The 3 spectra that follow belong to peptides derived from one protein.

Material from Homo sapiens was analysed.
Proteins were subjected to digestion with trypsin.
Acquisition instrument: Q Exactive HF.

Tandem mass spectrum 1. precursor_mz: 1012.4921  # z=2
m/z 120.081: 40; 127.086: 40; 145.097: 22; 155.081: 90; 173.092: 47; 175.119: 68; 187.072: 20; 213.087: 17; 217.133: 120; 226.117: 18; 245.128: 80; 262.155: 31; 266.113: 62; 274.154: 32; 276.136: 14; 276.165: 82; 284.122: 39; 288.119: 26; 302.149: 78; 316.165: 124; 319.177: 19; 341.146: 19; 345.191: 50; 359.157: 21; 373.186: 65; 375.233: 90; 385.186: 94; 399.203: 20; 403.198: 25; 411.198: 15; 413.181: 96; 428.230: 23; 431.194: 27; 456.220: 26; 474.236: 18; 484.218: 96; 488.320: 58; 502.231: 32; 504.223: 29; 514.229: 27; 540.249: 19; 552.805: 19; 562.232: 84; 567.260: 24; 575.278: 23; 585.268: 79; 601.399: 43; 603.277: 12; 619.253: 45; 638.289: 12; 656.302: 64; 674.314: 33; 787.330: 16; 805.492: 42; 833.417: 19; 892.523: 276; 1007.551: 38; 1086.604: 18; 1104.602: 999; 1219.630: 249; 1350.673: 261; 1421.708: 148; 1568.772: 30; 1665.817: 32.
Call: ATEGPFAMDPDSGFLLVTR (prob. 99%)
Labelled peaks:
m/z 120.081: 40 (Imm-F); 127.086: 40 (?); 145.097: 22 (a(2)+); 155.081: 90 (b(2)-H2O+); 173.092: 47 (b(2)+); 175.119: 68 (y(1)+); 187.072: 20 (internal EG); 213.087: 17 (internal DP); 217.133: 120 (internal PF-CO); 226.117: 18 (?); 245.128: 80 (internal PF); 262.155: 31 (?); 266.113: 62 (?); 274.154: 32 (?); 276.136: 14 (?); 276.165: 82 (y(2)+); 284.122: 39 (b(3)-H2O+); 288.119: 26 (internal TEG); 302.149: 78 (internal GPF); 316.165: 124 (internal PFA); 319.177: 19 (?); 341.146: 19 (b(4)-H2O+); 345.191: 50 (?); 359.157: 21 (b(4)+); 373.186: 65 (internal GPFA); 375.233: 90 (y(3)+); 385.186: 94 (?); 399.203: 20 (?); 403.198: 25 (?); 411.198: 15 (?); 413.181: 96 (?); 428.230: 23 (?); 431.194: 27 (internal EGPF); 456.220: 26 (?); 474.236: 18 (?); 484.218: 96 (?); 488.320: 58 (y(4)+); 502.231: 32 (?); 504.223: 29 (?); 514.229: 27 (?); 540.249: 19 (?); 552.805: 19 (y(10)++); 562.232: 84 (internal PFAMD); 567.260: 24 (?); 575.278: 23 (a(6)+); 585.268: 79 (b(6)-H2O+); 601.399: 43 (y(5)+); 603.277: 12 (b(6)+); 619.253: 45 (?); 638.289: 12 (?); 656.302: 64 (b(7)-H2O+); 674.314: 33 (b(7)+); 787.330: 16 (?); 805.492: 42 (y(7)+); 833.417: 19 (y(15)++); 892.523: 276 (y(8)+); 1007.551: 38 (y(9)+); 1086.604: 18 (?); 1104.602: 999 (y(10)+); 1219.630: 249 (y(11)+); 1350.673: 261 (y(12)+); 1421.708: 148 (y(13)+); 1568.772: 30 (y(14)+); 1665.817: 32 (y(15)+).

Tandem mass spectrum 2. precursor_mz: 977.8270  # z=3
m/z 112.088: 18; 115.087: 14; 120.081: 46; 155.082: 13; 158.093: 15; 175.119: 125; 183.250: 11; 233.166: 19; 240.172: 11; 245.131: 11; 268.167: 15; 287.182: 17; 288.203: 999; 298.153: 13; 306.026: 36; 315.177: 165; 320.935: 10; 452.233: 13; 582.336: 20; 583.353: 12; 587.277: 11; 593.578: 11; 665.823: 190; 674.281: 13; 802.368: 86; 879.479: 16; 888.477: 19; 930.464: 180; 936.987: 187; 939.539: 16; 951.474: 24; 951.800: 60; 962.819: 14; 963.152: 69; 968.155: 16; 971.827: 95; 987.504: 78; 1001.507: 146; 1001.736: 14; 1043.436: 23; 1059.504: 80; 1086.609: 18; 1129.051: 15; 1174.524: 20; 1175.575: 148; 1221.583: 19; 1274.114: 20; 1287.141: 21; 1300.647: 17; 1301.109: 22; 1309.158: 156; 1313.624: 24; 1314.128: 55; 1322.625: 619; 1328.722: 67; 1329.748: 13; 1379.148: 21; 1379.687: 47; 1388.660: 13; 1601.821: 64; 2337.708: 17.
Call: GTRPGIPFLFLEASDRDEPGTANSDLR (prob. 99%)
Labelled peaks:
m/z 112.088: 18 (Imm-R-NH3); 115.087: 14 (?); 120.081: 46 (Imm-F); 155.082: 13 (internal PG); 158.093: 15 (b(3)++); 175.119: 125 (y(1)+); 183.250: 11 (?); 233.166: 19 (?); 240.172: 11 (?); 245.131: 11 (internal PF); 268.167: 15 (internal PGI); 287.182: 17 (a(3)+); 288.203: 999 (y(2)+); 298.153: 13 (b(3)-NH3+); 306.026: 36 (?); 315.177: 165 (b(3)+); 320.935: 10 (?); 452.233: 13 (b(5)-NH3+); 582.336: 20 (b(6)+); 583.353: 12 (?); 587.277: 11 (y(5)-NH3+); 593.578: 11 (?); 665.823: 190 (y(12)++); 674.281: 13 (?); 802.368: 86 (y(15)++); 879.479: 16 (b(16)++); 888.477: 19 (?); 930.464: 180 (y(9)+); 936.987: 187 (b(17)++); 939.539: 16 (b(9)+); 951.474: 24 (?); 951.800: 60 (?); 962.819: 14 (?); 963.152: 69 (?); 968.155: 16 (?); 971.827: 95 (parent-H2O+++); 987.504: 78 (?); 1001.507: 146 (b(18)++); 1001.736: 14 (?); 1043.436: 23 (?); 1059.504: 80 (y(10)+); 1086.609: 18 (b(10)+); 1129.051: 15 (b(21)++); 1174.524: 20 (y(11)+); 1175.575: 148 (y(21)++); 1221.583: 19 (b(23)++); 1274.114: 20 (?); 1287.141: 21 (?); 1300.647: 17 (y(24)-NH3++); 1301.109: 22 (?); 1309.158: 156 (y(24)++); 1313.624: 24 (y(12)-NH3+); 1314.128: 55 (b(25)-NH3++); 1322.625: 619 (b(25)++); 1328.722: 67 (b(12)+); 1329.748: 13 (?); 1379.148: 21 (?); 1379.687: 47 (?); 1388.660: 13 (?); 1601.821: 64 (b(15)+); 2337.708: 17 (?).

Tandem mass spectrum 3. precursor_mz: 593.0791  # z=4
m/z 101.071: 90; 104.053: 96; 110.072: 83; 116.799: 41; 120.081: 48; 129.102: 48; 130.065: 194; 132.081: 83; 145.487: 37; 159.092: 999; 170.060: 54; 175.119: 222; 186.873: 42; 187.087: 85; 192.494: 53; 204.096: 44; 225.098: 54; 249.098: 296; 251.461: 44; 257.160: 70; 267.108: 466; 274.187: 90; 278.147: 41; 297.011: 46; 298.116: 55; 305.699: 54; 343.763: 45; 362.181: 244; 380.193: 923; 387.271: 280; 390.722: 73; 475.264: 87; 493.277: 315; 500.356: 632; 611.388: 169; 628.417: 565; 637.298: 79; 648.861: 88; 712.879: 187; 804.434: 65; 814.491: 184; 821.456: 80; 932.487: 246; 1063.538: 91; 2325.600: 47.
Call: EHIIPVVVSHNAQMWQLLVR (prob. 99%)
Labelled peaks:
m/z 101.071: 90 (Imm-Q); 104.053: 96 (Imm-M); 110.072: 83 (Imm-H); 116.799: 41 (?); 120.081: 48 (?); 129.102: 48 (?); 130.065: 194 (?); 132.081: 83 (?); 145.487: 37 (?); 159.092: 999 (Imm-W); 170.060: 54 (?); 175.119: 222 (y(1)+); 186.873: 42 (?); 187.087: 85 (?); 192.494: 53 (?); 204.096: 44 (?); 225.098: 54 (internal SH); 249.098: 296 (b(2)-H2O+); 251.461: 44 (?); 257.160: 70 (y(2)-NH3+); 267.108: 466 (b(2)+); 274.187: 90 (y(2)+); 278.147: 41 (?); 297.011: 46 (?); 298.116: 55 (?); 305.699: 54 (?); 343.763: 45 (?); 362.181: 244 (b(3)-H2O+); 380.193: 923 (b(3)+); 387.271: 280 (y(3)+); 390.722: 73 (?); 475.264: 87 (b(4)-H2O+); 493.277: 315 (b(4)+); 500.356: 632 (y(4)+); 611.388: 169 (y(5)-NH3+); 628.417: 565 (y(5)+); 637.298: 79 (?); 648.861: 88 (b(12)++); 712.879: 187 (b(13)++); 804.434: 65 (?); 814.491: 184 (y(6)+); 821.456: 80 (?); 932.487: 246 (?); 1063.538: 91 (?); 2325.600: 47 (?).

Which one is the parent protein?
Cadherin-16 (CDH16, O75309).

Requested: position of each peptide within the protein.
ATEGPFAMDPDSGFLLVTR (64-82), GTRPGIPFLFLEASDRDEPGTANSDLR (138-164), EHIIPVVVSHNAQMWQLLVR (739-758).

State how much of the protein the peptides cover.
A total of 66 of 829 residues (8%).